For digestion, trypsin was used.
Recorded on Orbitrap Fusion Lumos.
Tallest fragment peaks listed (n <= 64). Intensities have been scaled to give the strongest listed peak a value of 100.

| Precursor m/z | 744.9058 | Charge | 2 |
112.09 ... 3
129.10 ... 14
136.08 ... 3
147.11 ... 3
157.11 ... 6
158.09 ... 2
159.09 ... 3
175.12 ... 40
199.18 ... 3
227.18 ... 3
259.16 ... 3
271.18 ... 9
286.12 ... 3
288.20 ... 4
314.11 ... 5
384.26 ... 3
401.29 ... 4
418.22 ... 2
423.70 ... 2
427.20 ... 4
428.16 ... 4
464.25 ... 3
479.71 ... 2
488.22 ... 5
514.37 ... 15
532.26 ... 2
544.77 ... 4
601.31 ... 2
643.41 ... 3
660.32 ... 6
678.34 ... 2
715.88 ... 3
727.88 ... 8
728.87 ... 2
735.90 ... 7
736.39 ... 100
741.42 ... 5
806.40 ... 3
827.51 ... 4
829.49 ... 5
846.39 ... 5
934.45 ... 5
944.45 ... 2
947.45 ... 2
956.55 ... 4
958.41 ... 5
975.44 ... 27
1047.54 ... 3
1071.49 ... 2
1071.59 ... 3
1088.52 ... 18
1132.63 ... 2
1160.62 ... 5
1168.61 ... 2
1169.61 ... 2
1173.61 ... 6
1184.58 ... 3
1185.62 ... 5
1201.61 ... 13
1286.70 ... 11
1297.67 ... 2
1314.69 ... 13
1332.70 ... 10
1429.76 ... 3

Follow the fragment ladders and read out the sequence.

The precursor at m/z 744.9058 with charge 2+ has a neutral mass of 1487.797 Da.

Here is the y series, read from the C-terminus and starting from water plus a proton (19.018):
y1 175.12: +156.10 = R
y2 288.20: +113.08 = L/I
y3 401.29: +113.09 = L/I
y4 514.37: +113.08 = L/I
y5 643.41: +129.04 = E
y6 829.49: +186.08 = W
y8 1071.59: +242.10 = possibly N + Q (order not shown)
y10 1332.70: +261.11 = possibly F + N (order not shown)
MH+ minus the last y ion: 156.10 = R

In the b series, reading runs from the N-terminus and begins at a proton (1.007):
b 418.22: +417.21 = a stretch that the mass alone does not identify
b 532.26: +114.04 = N
b 660.32: +128.06 = Q
b 846.39: +186.07 = W
b 975.44: +129.05 = E
b 1088.52: +113.08 = L/I
b 1201.61: +113.09 = L/I
b 1314.69: +113.08 = L/I
Gap between the last b ion and the whole peptide (MH+, less water): 156.10 = R

Together the steps give R[gap 261.11]NQWELLLR, with each open stretch written as its mass. Any L could be I.

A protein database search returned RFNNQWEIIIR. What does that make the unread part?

- FN: calculated 261.111, observed 261.11
The peptide's calculated mass is 1487.800 Da.

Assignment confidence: 99%
Fragment assignments: 112.09 imm. R-NH3, 157.11 y1-H2O, 158.09 y1-NH3, 159.09 imm. W, 175.12 y1, 199.18 internal II-CO, 227.18 internal II, 271.18 y2-NH3, 288.20 y2, 384.26 y3-NH3, 401.29 y3, 418.22 b3, 423.70 b6^2, 479.71 b7-NH3^2, 488.22 b7^2, 514.37 y4, 532.26 b4, 544.77 b8^2, 601.31 b9^2, 643.41 y5, 660.32 b5, 735.90 p-H2O^2, 736.39 p-NH3^2, 829.49 y6, 846.39 b6, 947.45 a7, 958.41 b7-NH3, 975.44 b7, 1071.49 b8-NH3, 1071.59 y8, 1088.52 b8, 1168.61 y9-NH3, 1169.61 y9-NH3 M+1, 1173.61 a9, 1184.58 b9-NH3, 1201.61 b9, 1286.70 a10, 1297.67 b10-NH3, 1314.69 b10, 1332.70 y10